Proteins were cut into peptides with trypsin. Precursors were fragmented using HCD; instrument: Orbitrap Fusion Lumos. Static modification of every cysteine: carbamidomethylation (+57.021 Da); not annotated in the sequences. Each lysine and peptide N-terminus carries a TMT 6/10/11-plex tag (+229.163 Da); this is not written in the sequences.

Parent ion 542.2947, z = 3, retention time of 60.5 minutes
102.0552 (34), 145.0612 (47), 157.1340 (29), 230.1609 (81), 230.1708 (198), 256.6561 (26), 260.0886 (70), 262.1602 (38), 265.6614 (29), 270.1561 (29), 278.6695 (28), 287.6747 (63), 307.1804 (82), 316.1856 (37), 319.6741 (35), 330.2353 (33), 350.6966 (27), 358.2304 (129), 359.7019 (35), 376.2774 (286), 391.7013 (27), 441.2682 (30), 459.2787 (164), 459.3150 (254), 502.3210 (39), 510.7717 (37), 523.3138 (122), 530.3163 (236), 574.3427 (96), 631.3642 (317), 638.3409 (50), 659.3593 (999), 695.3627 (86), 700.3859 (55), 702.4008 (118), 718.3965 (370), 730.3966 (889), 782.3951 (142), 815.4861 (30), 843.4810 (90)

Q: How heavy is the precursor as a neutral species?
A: The m/z less the proton mass (1.00728), all multiplied by 3, is 1623.862 Da.

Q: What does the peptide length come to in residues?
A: It contains 11 residues.

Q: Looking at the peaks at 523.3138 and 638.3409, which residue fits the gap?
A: The gap equals 115.0271 and corresponds to aspartate (D), which has a residue mass of 115.0269.

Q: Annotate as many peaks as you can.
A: 376.28 (y(1)), 523.31 (y(2)), 262.16 (y(2)++), 638.34 (y(3)), 319.67 (y(3)++), 695.36 (y(4)), 782.40 (y(5)), 391.70 (y(5)++), 358.23 (b(1)), 459.28 (b(2)), 530.32 (b(3)), 659.36 (b(4)), 730.40 (b(5)), 843.48 (b(6)), 459.32 (y(2)-CH4SO), 230.16 (y(2)-CH4SO++), 574.34 (y(3)-CH4SO), 287.67 (y(3)-CH4SO++), 718.40 (y(5)-CH4SO), 359.70 (y(5)-CH4SO++), 441.27 (b(2)-H2O), 330.24 (a(1)), 502.32 (a(3)), 631.36 (a(4)), 702.40 (a(5)), 815.49 (a(6)), 145.06 (int(SG)), 260.09 (int(SGD)), 102.06 (immonium E), 230.17 (tag ion)

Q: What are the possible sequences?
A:
1. QTAEAISGDM[Oxidation]K: firm, 99%

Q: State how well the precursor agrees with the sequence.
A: The theoretical value, m/z 542.2921, yields a relative error of +4.9 ppm.

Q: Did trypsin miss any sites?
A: It has none.

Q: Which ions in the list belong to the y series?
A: y1, y2, y3, y4 and y5.

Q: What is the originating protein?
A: Methyl-accepting chemotaxis sensory transducer with Cache sensor (Dhaf_3311, B8G2H9), residues 75 to 85.